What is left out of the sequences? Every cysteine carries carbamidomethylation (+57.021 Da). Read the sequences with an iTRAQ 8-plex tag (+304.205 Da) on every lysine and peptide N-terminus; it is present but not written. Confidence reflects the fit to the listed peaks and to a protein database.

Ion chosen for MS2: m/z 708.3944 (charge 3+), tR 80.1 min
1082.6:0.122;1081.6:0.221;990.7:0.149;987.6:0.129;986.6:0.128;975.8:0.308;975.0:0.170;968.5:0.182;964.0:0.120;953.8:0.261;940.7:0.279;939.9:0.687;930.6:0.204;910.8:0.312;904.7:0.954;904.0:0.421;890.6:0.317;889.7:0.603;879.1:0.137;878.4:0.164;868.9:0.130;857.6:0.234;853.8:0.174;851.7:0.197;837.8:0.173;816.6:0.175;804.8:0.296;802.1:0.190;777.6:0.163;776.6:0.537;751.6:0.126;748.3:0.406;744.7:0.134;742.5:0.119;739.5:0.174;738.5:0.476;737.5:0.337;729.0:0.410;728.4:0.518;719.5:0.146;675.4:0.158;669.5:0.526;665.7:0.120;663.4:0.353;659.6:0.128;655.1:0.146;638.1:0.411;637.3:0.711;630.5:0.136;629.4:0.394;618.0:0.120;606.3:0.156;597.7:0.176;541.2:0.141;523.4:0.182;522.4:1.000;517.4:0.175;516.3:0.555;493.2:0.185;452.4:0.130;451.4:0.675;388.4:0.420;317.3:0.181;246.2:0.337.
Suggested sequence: SSALLLTM(+15.99)EDLLQAAAR (confident, 99%)
PTMs: oxidation on M8; Precursor mass error: +0.1 ppm; Explained intensity: 48%; Backbone bonds with an ion: 12 of 16; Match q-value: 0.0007; From protein: Peroxisomal ATPase PEX6 (Pex6, P54777); Protein positions: 939-955; Precursor neutral mass: 2122.161 Da
Explained peaks: 246.2 -> y2 | 317.3 -> y3 | 388.4 -> y4 | 451.4 -> a2 | 516.3 -> y5 | 517.4 -> y5 13C | 522.4 -> a3 | 618.0 -> y11^2+ | 629.4 -> y6 | 630.5 -> y6 13C | 663.4 -> b4 | 742.5 -> y7 | 748.3 -> b11^2+ | 776.6 -> b5 | 777.6 -> b5 13C | 804.8 -> b12^2+ | 857.6 -> y8 or y16-H2O^2+ | 889.7 -> b6 | 890.6 -> b6 13C | 904.0 -> b14^2+ | 930.6 -> b15-H2O^2+ | 939.9 -> b15^2+ | 968.5 -> y9-H2O | 975.0 -> b16^2+ | 986.6 -> y9 | 990.7 -> b7

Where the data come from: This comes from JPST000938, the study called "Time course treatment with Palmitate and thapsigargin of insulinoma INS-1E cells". Origin (species): Rattus rattus. The protease used was trypsin. The instrument was LTQ Orbitrap Velos, and the fragmentation method was CID. Fragment masses are of low resolution, good to about 0.5 m/z.